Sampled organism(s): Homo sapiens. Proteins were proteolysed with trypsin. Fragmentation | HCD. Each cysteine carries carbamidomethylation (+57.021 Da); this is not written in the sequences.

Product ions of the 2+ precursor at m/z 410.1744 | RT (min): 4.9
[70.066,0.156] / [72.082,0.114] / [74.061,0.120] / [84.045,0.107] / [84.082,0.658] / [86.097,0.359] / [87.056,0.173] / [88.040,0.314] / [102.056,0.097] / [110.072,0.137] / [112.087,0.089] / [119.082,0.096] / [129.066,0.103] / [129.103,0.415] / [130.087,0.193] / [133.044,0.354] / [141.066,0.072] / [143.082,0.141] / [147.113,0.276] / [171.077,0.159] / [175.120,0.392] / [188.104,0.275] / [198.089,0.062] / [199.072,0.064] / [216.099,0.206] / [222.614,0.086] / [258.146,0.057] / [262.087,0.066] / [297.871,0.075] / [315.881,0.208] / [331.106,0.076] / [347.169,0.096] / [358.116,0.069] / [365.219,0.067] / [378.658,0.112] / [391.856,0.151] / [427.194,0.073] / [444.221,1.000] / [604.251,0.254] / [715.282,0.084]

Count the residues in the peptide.
The peptide is 7 residues long.

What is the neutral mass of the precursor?
Using (m/z − 1.00728) × 2, the mass is 818.334 Da.

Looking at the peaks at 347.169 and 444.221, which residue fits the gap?
Between the peaks lies a gap of 97.052, matching proline (P), for which the residue mass is 97.053.

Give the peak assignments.
ion	m/z
y1+ +R	175.12
y3+ +GD	347.17
y4+ +P	444.22
y4++	222.61
y5+ +C	604.25
b2+ +NT	216.10
y4-NH3+	427.19
b2-H2O+	198.09
b2-NH3+	199.07
b3-H2O+	358.12
a1+	87.06
a2+	188.10
imm P	70.07
imm T	74.06
imm D	88.04
imm R-NH3	112.09
imm C(cam)	133.04

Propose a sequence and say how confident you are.
NTCPGDR
Est. probability: 0.98

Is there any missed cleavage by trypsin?
No missed cleavages.

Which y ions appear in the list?
y1, y3, y4 and y5.